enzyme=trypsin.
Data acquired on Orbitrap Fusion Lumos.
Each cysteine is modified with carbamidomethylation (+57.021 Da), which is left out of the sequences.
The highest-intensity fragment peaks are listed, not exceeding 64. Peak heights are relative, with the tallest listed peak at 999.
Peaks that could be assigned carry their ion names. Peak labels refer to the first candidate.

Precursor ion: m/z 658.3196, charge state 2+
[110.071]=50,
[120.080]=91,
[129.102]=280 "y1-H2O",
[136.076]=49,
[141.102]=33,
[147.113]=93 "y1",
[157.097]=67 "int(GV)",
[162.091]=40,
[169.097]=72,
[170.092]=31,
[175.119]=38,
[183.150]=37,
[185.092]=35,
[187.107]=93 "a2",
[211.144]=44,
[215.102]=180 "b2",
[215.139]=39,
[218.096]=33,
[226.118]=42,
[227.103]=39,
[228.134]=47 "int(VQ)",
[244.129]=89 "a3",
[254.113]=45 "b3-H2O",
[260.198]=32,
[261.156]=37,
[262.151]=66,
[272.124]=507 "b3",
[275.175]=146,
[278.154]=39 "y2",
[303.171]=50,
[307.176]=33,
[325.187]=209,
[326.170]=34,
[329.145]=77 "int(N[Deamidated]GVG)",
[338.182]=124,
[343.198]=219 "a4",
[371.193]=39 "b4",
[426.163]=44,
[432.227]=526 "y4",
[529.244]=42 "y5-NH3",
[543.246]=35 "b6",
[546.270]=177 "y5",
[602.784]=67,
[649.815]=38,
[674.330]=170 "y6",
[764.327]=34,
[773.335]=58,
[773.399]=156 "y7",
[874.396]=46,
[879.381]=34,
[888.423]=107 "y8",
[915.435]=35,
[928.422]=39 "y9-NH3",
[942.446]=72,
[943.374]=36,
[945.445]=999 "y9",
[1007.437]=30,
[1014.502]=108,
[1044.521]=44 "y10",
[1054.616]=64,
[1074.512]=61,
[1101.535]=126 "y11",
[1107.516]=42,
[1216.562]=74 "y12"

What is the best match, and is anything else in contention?
VN[Deamidated]GVGDVQNPGMK
Estimated confidence: almost certain, 99%
Competing matches: none